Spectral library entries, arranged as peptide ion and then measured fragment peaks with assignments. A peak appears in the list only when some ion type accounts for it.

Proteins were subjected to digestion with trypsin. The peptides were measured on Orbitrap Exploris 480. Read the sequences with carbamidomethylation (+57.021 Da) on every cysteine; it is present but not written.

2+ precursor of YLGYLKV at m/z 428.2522
mz 136.075 intens 1000 = imm(Y)
mz 143.118 intens 17 = int LG-CO
mz 171.113 intens 15 = int LG
mz 193.097 intens 19 = int GY-CO
mz 221.092 intens 92 = int GY
mz 228.171 intens 16 = y2-H2O
mz 246.181 intens 132 = y2
mz 249.159 intens 336 = a2
mz 277.153 intens 41 = b2
mz 334.175 intens 283 = b3
mz 359.265 intens 47 = y3
mz 405.248 intens 15 = int YLK
mz 447.259 intens 22 = int LGYL
mz 522.326 intens 15 = y4
mz 579.349 intens 260 = y5
mz 692.432 intens 120 = y6
Probability: 98%